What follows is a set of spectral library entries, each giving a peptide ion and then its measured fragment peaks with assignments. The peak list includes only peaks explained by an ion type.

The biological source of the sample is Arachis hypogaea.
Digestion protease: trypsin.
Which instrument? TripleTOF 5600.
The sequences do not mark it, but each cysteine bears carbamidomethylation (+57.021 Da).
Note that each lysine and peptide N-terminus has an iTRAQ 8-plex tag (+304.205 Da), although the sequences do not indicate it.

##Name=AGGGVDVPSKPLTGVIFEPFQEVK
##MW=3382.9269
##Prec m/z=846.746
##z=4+
Mass;Rel. Int.;Annotation
272.164;187;int LTG
373.191;265;int PFQ
376.243;357;b1+
433.272;144;b2+
451.320;999;y1+
550.391;368;y2+
646.380;225;b5+
679.434;239;y3+
761.416;609;b6+
761.440;302;y10-H2O++
790.456;208;y4-NH3+
807.503;208;y4+
860.489;634;b7+
972.580;355;b15++
1029.111;147;b16++
1051.614;367;y6+
1476.859;548;b10+
1845.065;408;b14+
2204.299;153;b17+
$$$$
Certainty: 99%